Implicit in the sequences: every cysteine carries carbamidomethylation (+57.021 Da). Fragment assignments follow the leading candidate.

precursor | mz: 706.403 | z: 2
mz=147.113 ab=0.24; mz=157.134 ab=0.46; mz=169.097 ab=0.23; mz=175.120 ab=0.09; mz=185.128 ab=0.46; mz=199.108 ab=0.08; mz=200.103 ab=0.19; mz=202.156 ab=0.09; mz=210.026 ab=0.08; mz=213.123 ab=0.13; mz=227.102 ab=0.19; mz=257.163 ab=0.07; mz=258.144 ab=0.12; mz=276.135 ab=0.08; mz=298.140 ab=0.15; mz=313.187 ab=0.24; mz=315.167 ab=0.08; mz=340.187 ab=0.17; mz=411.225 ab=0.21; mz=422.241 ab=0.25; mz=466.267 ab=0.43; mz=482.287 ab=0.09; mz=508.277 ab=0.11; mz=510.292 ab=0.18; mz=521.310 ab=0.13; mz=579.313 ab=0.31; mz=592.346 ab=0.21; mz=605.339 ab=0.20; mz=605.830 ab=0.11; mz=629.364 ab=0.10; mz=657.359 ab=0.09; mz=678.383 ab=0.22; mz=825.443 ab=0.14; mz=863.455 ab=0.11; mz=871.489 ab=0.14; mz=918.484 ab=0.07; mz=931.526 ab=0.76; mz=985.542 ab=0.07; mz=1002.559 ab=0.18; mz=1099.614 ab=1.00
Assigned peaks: y1 +K = 147.113 | y3 +FQ = 422.241 | y4 +V = 521.310 | y5 +A = 592.346 | y8 +PEL = 931.526 | y8^2 = 466.267 | y9 +A = 1002.559 | y10 +P = 1099.614 | b2 +LA = 185.128 | b3 +Q = 313.187 | y2-H2O = 257.163 | y2-NH3 = 258.144 | y9-NH3 = 985.542 | y11-H2O^2 = 605.339 | y11-NH3^2 = 605.830 | a2 = 157.134 | int PA = 169.097 | int PE-CO = 199.108 | int AQ = 200.103 | int PE = 227.102 | int FQ = 276.135 | int APE = 298.140 | int PEL = 340.187 | int APEL = 411.225 | int PAPEL = 508.277 | int PELAV = 510.292 | int PAPELA = 579.313 | int PELAVF = 657.359
Likeliest peptide: LAQPAPELAVFQK (confident, 99%)
Chemical formula: C66H106N16O18
Theoretical neutral mass: 1410.7871 Da
Cleavages seen: 8 of 12
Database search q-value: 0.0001
Protein match: Centriole and centriolar satellite protein OFD1 (OFD1, O75665)
Residues: 472-484
Species: Homo sapiens

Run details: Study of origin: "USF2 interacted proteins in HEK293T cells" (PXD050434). Origin (species): Homo sapiens. GFP-USF2 overexpressed in HEK293T; GFP-Trap magnetic bead pull-down; eluates purified and analysed by LC-MS/MS on an Orbitrap Exploris 240. Experimental condition: strain: HEK293T; material: cells; genotype: overexpression of GFP-USF2; treatment: GFP-Trap pull-down (bait GFP-USF2); extract: GFP-Trap eluate. enzyme=trypsin. Instrument: Orbitrap Exploris 240; fragmentation: HCD.